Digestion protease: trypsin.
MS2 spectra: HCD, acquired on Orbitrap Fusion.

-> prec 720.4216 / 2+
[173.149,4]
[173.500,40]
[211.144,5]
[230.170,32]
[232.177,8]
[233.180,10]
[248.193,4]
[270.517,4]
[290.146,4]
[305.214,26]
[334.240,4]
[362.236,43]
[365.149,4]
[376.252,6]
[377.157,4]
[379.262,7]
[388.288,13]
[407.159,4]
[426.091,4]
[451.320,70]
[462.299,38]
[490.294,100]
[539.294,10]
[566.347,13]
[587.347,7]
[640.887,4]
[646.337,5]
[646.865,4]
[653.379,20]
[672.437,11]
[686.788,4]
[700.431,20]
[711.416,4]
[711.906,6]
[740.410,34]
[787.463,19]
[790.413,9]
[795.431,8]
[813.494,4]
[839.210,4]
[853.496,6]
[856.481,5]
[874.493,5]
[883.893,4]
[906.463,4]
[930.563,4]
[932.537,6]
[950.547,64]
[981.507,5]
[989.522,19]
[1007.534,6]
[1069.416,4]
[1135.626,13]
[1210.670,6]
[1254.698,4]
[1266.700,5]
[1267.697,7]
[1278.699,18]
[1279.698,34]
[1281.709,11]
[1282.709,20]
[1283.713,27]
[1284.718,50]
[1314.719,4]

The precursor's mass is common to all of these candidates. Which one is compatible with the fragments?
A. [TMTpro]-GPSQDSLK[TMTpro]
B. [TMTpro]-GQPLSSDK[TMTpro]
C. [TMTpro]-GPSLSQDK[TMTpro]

B, that is, [TMTpro]-GQPLSSDK[TMTpro]. Matched b and y ions stand at 3 for A, 13 for B and 5 for C.

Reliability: firm
Identified fragments: 211.144 internal-PL, 305.214 cleaved tag, 334.240 a1, 362.236 b1, 451.320 y1, 462.299 a2, 490.294 b2, 566.347 y2, 587.347 b3, 653.379 y3, 672.437 a4, 700.431 b4, 711.416 precursor-H2O^2+, 711.906 precursor-NH3^2+, 740.410 y4, 787.463 b5, 853.496 y5, 856.481 b6-H2O, 874.493 b6, 932.537 y6-H2O, 950.547 y6, 989.522 b7